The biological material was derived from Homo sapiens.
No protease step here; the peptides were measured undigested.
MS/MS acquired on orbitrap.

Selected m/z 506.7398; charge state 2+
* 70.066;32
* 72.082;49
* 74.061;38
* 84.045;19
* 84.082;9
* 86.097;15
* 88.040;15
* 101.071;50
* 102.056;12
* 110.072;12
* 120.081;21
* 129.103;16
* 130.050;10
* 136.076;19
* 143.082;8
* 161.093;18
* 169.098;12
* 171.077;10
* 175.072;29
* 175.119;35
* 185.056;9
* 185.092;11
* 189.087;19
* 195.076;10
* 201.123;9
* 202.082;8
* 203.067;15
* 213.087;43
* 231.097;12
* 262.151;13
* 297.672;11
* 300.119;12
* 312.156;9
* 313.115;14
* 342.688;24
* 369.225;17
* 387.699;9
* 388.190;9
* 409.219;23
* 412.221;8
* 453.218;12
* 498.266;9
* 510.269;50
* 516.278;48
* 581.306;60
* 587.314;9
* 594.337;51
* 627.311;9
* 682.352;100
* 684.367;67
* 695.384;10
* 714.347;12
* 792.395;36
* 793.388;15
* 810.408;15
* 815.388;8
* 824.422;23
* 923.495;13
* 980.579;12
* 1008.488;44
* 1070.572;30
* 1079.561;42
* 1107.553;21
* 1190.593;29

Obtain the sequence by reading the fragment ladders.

Precursor neutral mass is 1011.465 Da (m/z 506.7398, charge state 2+).

Starting from water plus a proton (19.018), the y series reads from the C-terminus:
y1 175.119: +156.101 = R
y2 262.151: +87.032 = S
y3 409.219: +147.068 = F
y4 510.269: +101.050 = T
y5 581.306: +71.037 = A
y6 682.352: +101.046 = T
y7 810.408: +128.056 = Q
From the last y ion to the whole peptide (MH+): 202.06 = possibly A + M, or C + V, or D + S

Sequence with mass gaps: {202.06}QTATFSR.

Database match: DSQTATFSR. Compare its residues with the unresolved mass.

202.06 = DS (calculated 202.059)
The whole peptide comes to 1011.462 Da, against 1011.465 measured.

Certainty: secure, 99%
Ions assigned:
74.061	imm(T)
84.045	imm(Q-NH3)
88.040	a1
101.071	imm(Q)
120.081	imm(F)
175.072	a2
175.119	y1
185.056	b2-H2O
203.067	b2
262.151	y2
313.115	b3-H2O
409.219	y3
510.269	y4
581.306	y5
682.352	y6
792.395	y7-H2O
793.388	y7-NH3
810.408	y7